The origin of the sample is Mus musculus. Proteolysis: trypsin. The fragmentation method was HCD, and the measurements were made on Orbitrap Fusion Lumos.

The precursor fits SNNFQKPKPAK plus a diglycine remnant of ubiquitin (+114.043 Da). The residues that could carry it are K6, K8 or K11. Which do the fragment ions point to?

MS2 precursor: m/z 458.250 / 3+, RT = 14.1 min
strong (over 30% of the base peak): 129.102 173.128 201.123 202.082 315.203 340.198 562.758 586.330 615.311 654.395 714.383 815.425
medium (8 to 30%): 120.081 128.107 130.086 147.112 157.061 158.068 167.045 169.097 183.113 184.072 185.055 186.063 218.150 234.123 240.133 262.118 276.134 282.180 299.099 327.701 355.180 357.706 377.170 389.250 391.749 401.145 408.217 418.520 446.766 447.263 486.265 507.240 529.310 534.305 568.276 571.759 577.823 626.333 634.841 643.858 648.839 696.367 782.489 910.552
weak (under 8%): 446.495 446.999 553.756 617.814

K8 carries the modification: SNNFQKPK(+114.04)PAK. For y5++ at 327.701 and y5+ at 654.395, K8 gives a match and placement on K6 gives none. The evidence from y1+ at 147.112, y2+ at 218.150 and y3+ at 315.203 fits K8 and not K11.

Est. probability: 99%
Marked peaks: y1+ (147.112) | y2+ (218.150) | y3+ (315.203) | y5+ (654.395) | y5++ (327.701) | y6+ (782.489) | y6++ (391.749) | y7+ (910.552) | y8++ (529.310) | y9++ (586.330) | b2+ (202.082) | y1-H2O+ (129.102) | y1-NH3+ (130.086) | y2-NH3+ (201.123) | y7-NH3++ (447.263) | y9-NH3++ (577.823) | y10-NH3++ (634.841) | b2-H2O+ (184.072) | b2-NH3+ (185.055) | b3-NH3+ (299.099) | int PA (169.097) | int NF-CO (234.123) | int NF (262.118) | int FQ (276.134) | int PK(+114.04) (340.198) | imm. F (120.081)